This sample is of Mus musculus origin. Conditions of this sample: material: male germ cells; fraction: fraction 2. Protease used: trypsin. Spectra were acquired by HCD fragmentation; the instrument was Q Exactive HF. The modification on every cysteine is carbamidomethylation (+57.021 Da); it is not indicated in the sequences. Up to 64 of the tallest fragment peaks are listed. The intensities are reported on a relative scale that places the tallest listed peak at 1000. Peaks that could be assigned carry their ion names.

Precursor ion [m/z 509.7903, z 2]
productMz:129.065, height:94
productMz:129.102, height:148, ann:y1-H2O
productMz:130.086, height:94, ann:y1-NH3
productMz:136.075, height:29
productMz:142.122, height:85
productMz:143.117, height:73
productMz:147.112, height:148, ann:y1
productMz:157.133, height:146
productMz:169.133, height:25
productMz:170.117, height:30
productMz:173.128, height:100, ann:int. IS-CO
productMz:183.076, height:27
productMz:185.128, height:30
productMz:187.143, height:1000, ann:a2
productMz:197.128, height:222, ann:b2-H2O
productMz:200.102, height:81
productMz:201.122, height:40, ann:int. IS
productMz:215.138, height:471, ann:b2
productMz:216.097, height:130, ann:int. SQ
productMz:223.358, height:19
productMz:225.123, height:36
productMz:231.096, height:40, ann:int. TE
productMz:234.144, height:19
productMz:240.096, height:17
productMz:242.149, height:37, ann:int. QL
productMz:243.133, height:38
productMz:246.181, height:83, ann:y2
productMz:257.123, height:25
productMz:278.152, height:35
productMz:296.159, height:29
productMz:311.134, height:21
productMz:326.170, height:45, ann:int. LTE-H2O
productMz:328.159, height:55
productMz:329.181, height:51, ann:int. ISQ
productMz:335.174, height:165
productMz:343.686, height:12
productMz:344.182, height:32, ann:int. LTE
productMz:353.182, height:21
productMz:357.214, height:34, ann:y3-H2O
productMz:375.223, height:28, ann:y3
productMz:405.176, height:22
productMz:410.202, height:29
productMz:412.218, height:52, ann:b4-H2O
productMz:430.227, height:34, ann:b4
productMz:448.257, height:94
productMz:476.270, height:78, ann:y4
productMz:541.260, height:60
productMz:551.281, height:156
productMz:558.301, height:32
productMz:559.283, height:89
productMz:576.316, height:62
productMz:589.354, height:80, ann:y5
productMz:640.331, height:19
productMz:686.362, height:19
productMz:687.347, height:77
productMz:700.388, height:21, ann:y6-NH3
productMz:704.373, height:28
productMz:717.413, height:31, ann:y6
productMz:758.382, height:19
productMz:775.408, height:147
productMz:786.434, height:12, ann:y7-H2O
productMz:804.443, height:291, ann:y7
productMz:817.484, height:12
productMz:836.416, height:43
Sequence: TISQLTEVK
How sure: almost certain
Theoretical neutral mass: 1017.5706 Da; Precursor error: -4.5 ppm; Share of listed intensity explained: 62%; Source protein: Synaptonemal complex protein 1 (Sycp1, Q62209); Position in protein: 348-356; Taxon: Mus musculus; Observed mass: 1017.566 Da; Residues whose order the peaks leave open: T1-I2
Another precursor seems to contribute: EIAQQLGMK (2+, m/z 509.27): b2 243.133, y2 278.152, y3 335.174, y4 448.257, y5 576.316, y6 704.373, y7 775.408